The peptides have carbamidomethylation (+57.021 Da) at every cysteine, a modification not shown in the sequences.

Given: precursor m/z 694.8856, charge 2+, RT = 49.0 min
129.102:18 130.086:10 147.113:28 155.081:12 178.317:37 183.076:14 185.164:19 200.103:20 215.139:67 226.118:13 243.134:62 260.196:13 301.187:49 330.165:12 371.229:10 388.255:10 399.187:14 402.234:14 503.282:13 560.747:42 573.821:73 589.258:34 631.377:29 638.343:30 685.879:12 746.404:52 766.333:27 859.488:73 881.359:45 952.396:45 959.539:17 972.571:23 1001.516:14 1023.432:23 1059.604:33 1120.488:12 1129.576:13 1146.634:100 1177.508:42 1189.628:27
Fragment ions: 147.113 y1, 260.196 y2, 388.255 y3, 503.282 y4, 631.377 y5, 746.404 y6, 859.488 y7, 972.571 y8, 1059.604 y9, 1146.634 y10, 573.821 y10 2+, 638.343 y11 2+, 243.134 b2, 330.165 b3, 1001.516 b9, 1129.576 b10, 129.102 y1-H2O, 130.086 y1-NH3, 371.229 y3-NH3, 399.187 b4-H2O, 215.139 a2, 685.879 parent-H2O 2+
Peptide candidates:
* LESSLLDKDQLK (prob. 99%)
Modified residues: none; Molecular formula: C60H105N15O22; Mass error: +0.6 ppm; Share of listed intensity explained: 59%; Cleavages seen: 11 of 11; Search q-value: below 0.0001
Probable second peptide in the scan: AQTETELTLTPGK/2 at m/z 694.87, with 200.103 b2, 301.187 y3, 402.234 y4, 959.539 y9, 1189.628 y11

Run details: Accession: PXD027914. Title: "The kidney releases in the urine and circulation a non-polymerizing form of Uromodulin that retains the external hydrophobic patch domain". The protease here was trypsin. Fragmented by HCD.